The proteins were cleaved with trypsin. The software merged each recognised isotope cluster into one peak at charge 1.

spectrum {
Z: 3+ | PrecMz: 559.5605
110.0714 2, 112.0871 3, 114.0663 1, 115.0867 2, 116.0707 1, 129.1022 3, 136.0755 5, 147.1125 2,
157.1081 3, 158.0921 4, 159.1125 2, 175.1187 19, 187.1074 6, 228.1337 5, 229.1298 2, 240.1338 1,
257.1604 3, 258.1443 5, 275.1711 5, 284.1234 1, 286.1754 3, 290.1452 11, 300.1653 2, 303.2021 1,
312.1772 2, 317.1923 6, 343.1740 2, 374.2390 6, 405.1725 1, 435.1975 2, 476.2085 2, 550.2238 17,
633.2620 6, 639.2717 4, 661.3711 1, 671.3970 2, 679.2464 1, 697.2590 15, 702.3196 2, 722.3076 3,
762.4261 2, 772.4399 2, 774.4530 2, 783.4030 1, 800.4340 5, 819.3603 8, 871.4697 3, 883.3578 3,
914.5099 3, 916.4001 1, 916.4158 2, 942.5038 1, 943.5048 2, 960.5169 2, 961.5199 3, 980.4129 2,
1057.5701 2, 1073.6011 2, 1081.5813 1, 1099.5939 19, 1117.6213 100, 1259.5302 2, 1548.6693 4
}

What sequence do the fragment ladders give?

With m/z 559.5605 and charge 3+, the precursor has a neutral mass of 1675.660 Da.

Beginning at water plus a proton (19.018), read the y ions from the C-terminus:
y1 175.1187: +156.1009 = R
y2 290.1452: +115.0265 = D
y3 405.1725: +115.0273 = D
y4 476.2085: +71.0360 = A
y5 639.2717: +163.0632 = Y
y7 883.3578: +244.0861 = a gap that fits D + E, or M(+15.99) + P (order open)
y8 980.4129: +97.0551 = P
Subtracting the last y ion from MH+: 696.25 = an unassigned stretch

The b series is read from the N-terminus and starts from a proton (1.007):
b(n) 435.1975: +434.1902 = an unassigned stretch
b(n) 550.2238: +115.0263 = D
b(n) 697.2590: +147.0352 = M(+15.99)

These steps get as far as <434.1902>DM(ox)P<244.0861>YADDR, leaving the gaps open.

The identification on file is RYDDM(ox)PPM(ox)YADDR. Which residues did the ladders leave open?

The gap of 434.1902 is RYD, calculated 434.191.
The gap of 244.0861 is PM(ox), calculated 244.088.
Peptide mass: 1675.661 Da (calculated).

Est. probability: 0.99
Matched peaks: 112.09 immonium R-NH3, 136.08 immonium Y, 157.11 y1-H2O, 158.09 y1-NH3, 175.12 y1, 290.15 y2, 405.17 y3, 435.20 b3, 476.21 y4, 550.22 b4, 633.26 b5-CH4SO, 639.27 y5, 697.26 b5, 722.31 y6-CH4SO, 819.36 y7-CH4SO, 883.36 y7, 916.42 y8-CH4SO, 980.41 y8